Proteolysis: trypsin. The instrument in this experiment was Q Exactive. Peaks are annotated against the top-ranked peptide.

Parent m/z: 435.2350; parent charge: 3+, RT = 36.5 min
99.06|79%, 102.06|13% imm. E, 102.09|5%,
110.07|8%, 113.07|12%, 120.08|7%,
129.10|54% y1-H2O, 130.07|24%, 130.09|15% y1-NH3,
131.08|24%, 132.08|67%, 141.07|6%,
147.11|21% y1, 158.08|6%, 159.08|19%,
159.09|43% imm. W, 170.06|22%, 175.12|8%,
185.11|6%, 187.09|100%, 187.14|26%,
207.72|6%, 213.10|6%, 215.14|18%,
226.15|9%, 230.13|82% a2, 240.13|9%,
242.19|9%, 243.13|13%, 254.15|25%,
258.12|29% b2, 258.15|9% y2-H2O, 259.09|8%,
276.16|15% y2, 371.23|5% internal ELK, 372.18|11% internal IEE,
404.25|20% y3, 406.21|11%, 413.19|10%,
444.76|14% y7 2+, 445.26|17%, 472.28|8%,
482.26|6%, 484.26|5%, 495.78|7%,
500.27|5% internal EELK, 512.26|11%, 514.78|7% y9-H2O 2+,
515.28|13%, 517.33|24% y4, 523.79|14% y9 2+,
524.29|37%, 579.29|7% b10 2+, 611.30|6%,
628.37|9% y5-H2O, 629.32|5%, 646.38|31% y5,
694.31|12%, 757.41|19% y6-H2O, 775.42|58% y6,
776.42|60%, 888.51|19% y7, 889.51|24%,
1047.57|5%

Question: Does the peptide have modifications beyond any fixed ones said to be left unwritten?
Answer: The answer is no.

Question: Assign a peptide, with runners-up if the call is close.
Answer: AWGTIEELKEK [99%]